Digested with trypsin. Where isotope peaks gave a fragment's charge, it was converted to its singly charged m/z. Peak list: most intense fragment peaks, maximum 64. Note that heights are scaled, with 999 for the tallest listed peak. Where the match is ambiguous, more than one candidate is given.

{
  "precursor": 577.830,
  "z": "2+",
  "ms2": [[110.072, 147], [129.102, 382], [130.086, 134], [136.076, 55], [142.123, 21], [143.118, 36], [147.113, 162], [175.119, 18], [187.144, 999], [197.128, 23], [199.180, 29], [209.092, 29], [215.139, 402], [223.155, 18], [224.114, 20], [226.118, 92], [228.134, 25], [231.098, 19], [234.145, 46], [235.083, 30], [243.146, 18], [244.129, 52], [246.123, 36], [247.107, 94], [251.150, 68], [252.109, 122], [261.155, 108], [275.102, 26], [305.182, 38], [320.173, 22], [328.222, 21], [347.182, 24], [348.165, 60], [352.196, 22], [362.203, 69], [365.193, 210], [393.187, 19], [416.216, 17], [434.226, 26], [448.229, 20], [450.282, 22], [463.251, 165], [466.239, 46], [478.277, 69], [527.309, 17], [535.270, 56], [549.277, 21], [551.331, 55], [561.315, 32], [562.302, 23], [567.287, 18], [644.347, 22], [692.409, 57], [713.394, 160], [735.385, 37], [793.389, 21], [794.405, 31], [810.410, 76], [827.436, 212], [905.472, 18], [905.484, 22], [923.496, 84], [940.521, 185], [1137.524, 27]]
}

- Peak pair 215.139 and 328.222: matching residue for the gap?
  A difference of 113.083 is observed; it matches leucine or isoleucine (L/I), residue mass 113.084.

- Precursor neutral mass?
  Using (m/z − 1.00728) × 2, the mass is 1153.645 Da.

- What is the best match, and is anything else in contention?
  TLINHLTTNK
Match confidence: 0.99

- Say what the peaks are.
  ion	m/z
y(1)	147.113
y(2)	261.155
y(3)	362.203
y(4)	463.251
y(6)	713.394
y(7)	827.436
y(8)	940.521
y(9) 2+	527.309
b(2)	215.139
b(3)	328.222
b(6)	692.409
y(1)-H2O	129.102
y(1)-NH3	130.086
y(2)-H2O	243.146
y(2)-NH3	244.129
y(7)-NH3	810.410
y(8)-NH3	923.496
b(2)-H2O	197.128
b(5)-H2O	561.315
b(5)-NH3	562.302
a(2)	187.144
HL-CO internal	223.155
NH-CO internal	224.114
IN internal	228.134
HL internal	251.150
NH internal	252.109
HLT internal	352.196
INH internal	365.193
NHLT internal	466.239
LINH internal	478.277
Imm-H	110.072

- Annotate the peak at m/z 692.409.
  Assignment for m/z 692.409: b(6), i.e. the first 6 residues (TLINHL), charge 1+.